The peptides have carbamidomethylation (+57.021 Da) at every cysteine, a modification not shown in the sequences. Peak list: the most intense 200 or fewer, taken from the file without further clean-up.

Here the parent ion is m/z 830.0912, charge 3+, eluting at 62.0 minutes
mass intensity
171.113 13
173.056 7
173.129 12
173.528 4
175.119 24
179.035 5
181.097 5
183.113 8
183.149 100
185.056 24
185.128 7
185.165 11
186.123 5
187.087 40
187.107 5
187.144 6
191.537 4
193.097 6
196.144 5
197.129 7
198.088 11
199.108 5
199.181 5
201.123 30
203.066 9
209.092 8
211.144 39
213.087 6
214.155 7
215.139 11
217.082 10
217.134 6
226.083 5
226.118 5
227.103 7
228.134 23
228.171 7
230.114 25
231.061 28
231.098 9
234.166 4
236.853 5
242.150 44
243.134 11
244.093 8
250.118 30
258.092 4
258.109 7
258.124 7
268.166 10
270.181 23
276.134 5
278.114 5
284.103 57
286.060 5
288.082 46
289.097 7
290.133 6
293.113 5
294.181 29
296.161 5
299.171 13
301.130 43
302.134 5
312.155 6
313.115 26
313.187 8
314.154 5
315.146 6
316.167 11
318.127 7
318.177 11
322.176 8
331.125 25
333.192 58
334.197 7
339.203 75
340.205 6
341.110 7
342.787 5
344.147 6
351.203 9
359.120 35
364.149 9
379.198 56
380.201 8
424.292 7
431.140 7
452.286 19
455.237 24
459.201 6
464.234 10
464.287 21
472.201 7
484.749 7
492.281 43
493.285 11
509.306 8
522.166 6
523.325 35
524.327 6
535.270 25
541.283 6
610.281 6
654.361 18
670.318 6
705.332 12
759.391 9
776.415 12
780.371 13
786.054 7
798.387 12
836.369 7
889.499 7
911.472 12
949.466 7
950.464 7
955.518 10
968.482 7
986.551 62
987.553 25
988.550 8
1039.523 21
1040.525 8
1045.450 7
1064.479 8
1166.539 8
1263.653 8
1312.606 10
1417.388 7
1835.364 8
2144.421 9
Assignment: EPLGICAGIGAWNYPIQIAMWK (confidence 50%); or EPLGLCAGIGAWNYPIQIAMWK (confidence 50%)
Precursor neutral mass: 2487.252 Da
Interpreted peaks (first sequence):
a(2): 199.11
b(2)-H2O: 209.09
b(2): 227.10
GIG internal: 228.13
AGI internal: 242.15
PLG internal: 268.17
CAG internal: 289.10
AGIG internal: 299.17
QIA internal: 313.19
GAW internal: 315.15
y(2)-NH3: 316.17
b(3)-H2O: 322.18
y(2): 333.19
y(2) M+1: 334.20
PIQ internal: 339.20
PIQ internal M+1: 340.21
b(4)-H2O: 379.20
b(4)-H2O M+1: 380.20
PIQI internal: 452.29
y(3): 464.23
b(5)-H2O: 492.28
b(5)-H2O M+1: 493.29
PIQIA internal: 523.33
PIQIA internal M+1: 524.33
y(4): 535.27
PLGIC internal: 541.28
PIQIAM internal: 654.36
b(6): 670.32
y(6)-NH3: 759.39
y(6): 776.42
b(8)-H2O: 780.37
b(8): 798.39
y(7): 889.50
b(9): 911.47
b(10): 968.48
y(8): 986.55
y(8) M+1: 987.55
y(8) M+2: 988.55
b(11): 1039.52
b(11) M+1: 1040.53
y(10): 1263.65

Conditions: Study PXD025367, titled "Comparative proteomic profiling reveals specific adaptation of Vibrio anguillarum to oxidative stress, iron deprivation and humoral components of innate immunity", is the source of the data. The sample was prepared from Vibrio anguillarum. Digest: trypsin. Fragmentation by HCD; spectra measured on Q Exactive.